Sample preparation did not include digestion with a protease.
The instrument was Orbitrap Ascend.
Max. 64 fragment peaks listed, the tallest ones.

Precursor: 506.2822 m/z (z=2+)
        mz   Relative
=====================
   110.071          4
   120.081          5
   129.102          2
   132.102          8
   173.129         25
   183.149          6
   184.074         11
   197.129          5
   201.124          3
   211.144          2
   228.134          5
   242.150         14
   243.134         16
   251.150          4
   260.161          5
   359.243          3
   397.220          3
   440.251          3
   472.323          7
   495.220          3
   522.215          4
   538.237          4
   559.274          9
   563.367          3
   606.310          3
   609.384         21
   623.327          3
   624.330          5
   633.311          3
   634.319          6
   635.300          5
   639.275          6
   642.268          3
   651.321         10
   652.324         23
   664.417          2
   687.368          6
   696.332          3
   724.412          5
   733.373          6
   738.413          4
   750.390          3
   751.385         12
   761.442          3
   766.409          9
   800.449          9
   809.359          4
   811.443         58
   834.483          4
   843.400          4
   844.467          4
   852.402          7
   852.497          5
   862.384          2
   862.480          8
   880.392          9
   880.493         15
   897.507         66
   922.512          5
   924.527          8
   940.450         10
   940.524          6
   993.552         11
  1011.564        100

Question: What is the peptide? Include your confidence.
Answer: SLSDHLLRA
Confidence in the match: firm, 99%

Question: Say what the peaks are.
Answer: 110.071 Imm-H, 173.129 a2, 201.124 b2, 260.161 a3, 359.243 y3, 397.220 y7-H2O++, 472.323 y4, 609.384 y5, 724.412 y6, 738.413 a7, 766.409 b7, 811.443 y7, 922.512 b8, 924.527 y8, 1011.564 prec
Another precursor seems to contribute: APFPHGDSAL (2+, m/z 506.25): 132.102 y1, 696.332 y7, 809.359 b8, 843.400 y8, 880.392 b9, 940.450 y9